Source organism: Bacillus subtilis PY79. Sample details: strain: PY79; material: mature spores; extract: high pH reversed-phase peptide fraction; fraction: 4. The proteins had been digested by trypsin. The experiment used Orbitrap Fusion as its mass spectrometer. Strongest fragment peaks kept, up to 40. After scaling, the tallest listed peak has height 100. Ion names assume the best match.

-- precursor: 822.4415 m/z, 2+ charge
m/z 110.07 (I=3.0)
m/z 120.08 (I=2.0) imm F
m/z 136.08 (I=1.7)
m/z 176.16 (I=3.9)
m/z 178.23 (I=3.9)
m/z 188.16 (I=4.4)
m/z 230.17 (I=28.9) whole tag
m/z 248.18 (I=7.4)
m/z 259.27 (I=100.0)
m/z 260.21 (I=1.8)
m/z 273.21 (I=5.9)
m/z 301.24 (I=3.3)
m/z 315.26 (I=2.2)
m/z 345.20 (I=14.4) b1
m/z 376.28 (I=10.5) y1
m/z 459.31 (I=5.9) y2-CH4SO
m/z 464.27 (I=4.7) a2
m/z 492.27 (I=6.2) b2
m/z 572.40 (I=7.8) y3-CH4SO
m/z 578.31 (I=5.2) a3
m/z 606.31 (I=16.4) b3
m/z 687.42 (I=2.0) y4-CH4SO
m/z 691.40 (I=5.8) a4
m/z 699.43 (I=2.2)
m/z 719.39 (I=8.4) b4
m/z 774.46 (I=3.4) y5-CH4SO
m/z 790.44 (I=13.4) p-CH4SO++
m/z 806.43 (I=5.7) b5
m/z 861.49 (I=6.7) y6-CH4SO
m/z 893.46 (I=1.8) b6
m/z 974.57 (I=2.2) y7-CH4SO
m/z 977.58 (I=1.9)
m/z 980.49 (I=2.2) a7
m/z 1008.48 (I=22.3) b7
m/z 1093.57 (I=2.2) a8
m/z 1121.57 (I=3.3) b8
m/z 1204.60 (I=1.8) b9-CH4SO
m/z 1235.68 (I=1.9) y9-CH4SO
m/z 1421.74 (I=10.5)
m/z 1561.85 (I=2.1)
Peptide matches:
* (tmt)-DFNLSSDLM(ox)K(tmt) [99%]
PTMs: a TMT 6/10/11-plex tag on the N-terminus, oxidation on M9 and a TMT 6/10/11-plex tag on K10
Formula: C66[13C]8H120N14[15N]2O23S
Theoretical neutral mass: 1642.8642 Da
Matched intensity: 55%
Bond coverage: 9 of 9